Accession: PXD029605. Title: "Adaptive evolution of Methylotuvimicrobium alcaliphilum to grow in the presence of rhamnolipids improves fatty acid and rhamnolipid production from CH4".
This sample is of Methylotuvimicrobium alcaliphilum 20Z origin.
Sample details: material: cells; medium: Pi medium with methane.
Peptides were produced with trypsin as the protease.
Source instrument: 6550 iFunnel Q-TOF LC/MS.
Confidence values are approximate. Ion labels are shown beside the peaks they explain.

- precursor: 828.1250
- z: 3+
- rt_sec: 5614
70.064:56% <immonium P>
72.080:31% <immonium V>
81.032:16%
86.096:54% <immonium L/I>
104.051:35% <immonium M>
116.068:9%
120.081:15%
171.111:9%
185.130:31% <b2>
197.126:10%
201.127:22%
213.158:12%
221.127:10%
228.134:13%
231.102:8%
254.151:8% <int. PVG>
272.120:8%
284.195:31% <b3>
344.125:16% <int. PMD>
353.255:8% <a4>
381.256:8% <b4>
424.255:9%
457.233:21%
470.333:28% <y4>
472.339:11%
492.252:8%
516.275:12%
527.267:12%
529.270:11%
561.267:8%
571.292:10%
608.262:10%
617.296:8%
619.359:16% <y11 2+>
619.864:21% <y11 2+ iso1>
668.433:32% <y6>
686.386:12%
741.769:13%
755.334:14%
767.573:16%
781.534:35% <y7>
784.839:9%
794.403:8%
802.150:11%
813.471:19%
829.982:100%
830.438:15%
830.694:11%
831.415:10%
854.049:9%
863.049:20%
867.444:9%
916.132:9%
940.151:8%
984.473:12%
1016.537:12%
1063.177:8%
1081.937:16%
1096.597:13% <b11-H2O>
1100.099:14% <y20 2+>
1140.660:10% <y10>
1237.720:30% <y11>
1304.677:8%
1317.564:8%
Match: AIVPVGVYESVMPMDILPTPLLK, 0.90
Chemical formula: C116H192N24O31S2
Matched intensity: 44%
Backbone bonds with an ion: 8 of 22
Protein match: Na(+)-translocating NADH-quinone reductase subunit A (nqrA, G4STG3)
Observed mass: 2481.353 Da
Residues whose order the peaks leave open: A1-I2, V5-M12, M14-I16, P18-T19, P20-K23